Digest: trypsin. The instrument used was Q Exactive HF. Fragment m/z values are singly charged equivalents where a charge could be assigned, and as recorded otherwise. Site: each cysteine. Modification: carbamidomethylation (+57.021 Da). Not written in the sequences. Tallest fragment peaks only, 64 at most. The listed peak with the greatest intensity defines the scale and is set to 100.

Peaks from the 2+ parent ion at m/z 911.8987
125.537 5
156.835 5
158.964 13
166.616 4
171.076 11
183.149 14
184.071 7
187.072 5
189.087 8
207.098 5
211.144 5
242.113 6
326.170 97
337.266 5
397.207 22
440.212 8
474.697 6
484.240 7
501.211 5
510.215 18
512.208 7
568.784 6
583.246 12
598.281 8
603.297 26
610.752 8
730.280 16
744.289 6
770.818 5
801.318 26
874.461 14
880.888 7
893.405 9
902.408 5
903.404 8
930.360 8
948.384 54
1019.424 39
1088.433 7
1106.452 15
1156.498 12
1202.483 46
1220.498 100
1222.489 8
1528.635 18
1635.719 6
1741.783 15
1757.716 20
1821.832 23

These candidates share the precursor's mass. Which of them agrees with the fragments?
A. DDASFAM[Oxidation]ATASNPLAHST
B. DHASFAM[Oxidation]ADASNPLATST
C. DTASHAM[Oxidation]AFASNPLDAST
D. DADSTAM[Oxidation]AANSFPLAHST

C. Matched ions (b and y): 1 for A, 1 for B, 13 for C and 2 for D.

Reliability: confident
Annotated peaks: b12 1220.498, int. PLD 326.170, b9 948.384, b12-H2O 1202.483, b10 1019.424, y6 603.297, b8 801.318, int. PLDA 397.207, b10^2+ 510.215, b15-NH3 1528.635, b7 730.280, b11 1106.452, int. PL-CO 183.149, b6 583.246, b12-CH4SO 1156.498, a2 189.087, b12^2+ 610.752, int. NPLD 440.212, b5 512.208, int. PLDAS 484.240, b9^2+ 474.697, b10-H2O^2+ 501.211, y2 207.098, int. PL 211.144, int. DA 187.072